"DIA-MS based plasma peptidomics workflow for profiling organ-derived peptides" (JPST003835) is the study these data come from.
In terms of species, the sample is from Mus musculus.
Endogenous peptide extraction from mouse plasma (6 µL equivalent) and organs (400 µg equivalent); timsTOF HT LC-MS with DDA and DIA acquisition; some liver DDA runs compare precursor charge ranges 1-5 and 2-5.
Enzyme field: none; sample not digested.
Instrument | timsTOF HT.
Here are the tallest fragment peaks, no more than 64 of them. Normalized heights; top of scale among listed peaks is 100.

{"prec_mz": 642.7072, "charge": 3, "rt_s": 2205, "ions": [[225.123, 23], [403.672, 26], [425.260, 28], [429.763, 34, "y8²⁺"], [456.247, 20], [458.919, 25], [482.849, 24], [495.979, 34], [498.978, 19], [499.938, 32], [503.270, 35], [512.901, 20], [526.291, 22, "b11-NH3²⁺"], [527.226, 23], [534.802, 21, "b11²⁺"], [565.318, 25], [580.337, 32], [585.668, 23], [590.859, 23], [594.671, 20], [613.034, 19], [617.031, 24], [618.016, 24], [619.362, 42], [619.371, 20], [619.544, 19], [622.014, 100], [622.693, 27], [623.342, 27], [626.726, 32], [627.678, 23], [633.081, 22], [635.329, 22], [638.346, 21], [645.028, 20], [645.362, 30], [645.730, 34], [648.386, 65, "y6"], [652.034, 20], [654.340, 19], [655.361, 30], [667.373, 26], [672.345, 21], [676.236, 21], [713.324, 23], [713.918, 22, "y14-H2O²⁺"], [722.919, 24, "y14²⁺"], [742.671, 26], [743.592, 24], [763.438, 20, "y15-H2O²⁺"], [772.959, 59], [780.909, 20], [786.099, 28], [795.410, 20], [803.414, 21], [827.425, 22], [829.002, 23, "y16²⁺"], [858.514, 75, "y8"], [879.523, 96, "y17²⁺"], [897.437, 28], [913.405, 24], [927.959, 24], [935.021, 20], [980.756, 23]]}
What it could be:
* APTIVGKSSLNPILFRGVG (very likely, 90%)
Modifications: none | Mass error: -5.2 ppm | Explained intensity: 22% | Cleavages seen: 5 of 18 | Species: Mus musculus | Measured neutral mass: 1925.100 Da